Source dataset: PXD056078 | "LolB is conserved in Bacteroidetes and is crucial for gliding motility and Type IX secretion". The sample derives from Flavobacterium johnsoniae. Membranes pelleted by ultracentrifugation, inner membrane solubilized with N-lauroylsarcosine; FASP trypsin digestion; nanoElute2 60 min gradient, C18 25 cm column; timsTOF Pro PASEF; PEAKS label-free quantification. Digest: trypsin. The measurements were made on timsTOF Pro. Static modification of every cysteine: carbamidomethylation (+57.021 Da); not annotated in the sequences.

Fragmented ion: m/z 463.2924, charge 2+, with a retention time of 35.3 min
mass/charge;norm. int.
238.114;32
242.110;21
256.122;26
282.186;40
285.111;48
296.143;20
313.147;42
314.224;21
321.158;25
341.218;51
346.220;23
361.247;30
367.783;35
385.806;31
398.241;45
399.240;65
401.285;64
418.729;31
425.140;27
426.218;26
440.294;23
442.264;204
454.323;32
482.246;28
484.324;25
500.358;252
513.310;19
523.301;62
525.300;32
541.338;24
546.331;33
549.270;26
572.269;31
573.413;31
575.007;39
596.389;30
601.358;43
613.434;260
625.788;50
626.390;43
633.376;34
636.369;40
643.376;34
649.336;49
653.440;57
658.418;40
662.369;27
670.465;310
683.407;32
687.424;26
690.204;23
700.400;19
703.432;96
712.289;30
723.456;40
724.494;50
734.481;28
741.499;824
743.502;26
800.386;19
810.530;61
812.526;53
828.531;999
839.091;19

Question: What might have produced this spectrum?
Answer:
#1 PSAGLVILR | confident

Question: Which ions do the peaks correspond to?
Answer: 238.11 = b3-H2O, 313.15 = b4, 341.22 = internal AGLV, 401.29 = y3, 500.36 = y4, 525.30 = b6, 613.43 = y5, 653.44 = y6-NH3, 670.47 = y6, 741.50 = y7, 810.53 = y8-H2O, 828.53 = y8

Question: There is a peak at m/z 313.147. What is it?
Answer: m/z 313.147 is identified as b4, representing the first 4 residues (PSAG), charge 1+.

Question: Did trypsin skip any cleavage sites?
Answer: It has none.

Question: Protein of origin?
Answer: Peptidase M1 membrane alanine aminopeptidase domain-containing protein (SAMN05444388_104142, A0A1M5MDU4), residues 508 to 516; number of other genes with the same peptide: 1.